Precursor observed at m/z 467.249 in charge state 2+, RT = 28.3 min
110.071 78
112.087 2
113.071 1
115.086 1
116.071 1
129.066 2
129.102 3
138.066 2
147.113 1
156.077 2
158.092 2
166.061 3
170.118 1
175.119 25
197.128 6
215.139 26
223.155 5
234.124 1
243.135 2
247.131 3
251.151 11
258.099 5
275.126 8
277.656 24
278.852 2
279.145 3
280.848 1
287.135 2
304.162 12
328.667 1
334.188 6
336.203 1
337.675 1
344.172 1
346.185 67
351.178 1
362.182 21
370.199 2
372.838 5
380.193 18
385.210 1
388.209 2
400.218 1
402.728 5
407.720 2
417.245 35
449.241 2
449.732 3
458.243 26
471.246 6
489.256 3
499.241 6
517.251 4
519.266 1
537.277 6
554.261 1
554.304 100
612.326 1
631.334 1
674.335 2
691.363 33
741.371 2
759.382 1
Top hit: EIHHIER [firm]
Elemental formula: C40H64N14O12 | Monoisotopic mass: 932.4828 Da | Backbone bonds with an ion: 6 of 6 | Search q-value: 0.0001 | From protein: UDP-N-acetylglucosamine 1-carboxyvinyltransferase (murA, A0A857DKA5)
Peak identities:
554.304: y4
110.071: H immonium
346.185: y5^2+
417.245: y3
691.363: y5
458.243: precursor-H2O^2+
215.139: a2
175.119: y1
277.656: y4^2+
362.182: b3-H2O
380.193: b3
304.162: y2
251.151: int. IH
275.126: int. HH
537.277: y4-NH3
499.241: b4-H2O
223.155: int. IH-CO
402.728: y6^2+
517.251: b4
247.131: int. HH-CO
489.256: a4
674.335: y5-NH3
112.087: R-NH3 immonium
243.135: b2
388.209: int. IHH
158.092: y1-NH3
741.371: b6-H2O
287.135: y2-NH3
400.218: y3-NH3
612.326: b5-H2O
759.382: b6
337.675: y5-NH3^2+

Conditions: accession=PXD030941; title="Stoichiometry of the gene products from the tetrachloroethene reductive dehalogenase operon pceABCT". The biological source of the sample is Dehalobacter restrictus. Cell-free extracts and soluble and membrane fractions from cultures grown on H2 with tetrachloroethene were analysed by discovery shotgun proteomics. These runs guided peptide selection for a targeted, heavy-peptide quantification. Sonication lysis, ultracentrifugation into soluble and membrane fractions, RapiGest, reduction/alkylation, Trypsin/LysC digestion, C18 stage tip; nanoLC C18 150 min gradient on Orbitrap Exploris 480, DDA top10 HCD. Digested with trypsin. Note that the data were acquired on Orbitrap Exploris 480 with HCD fragmentation.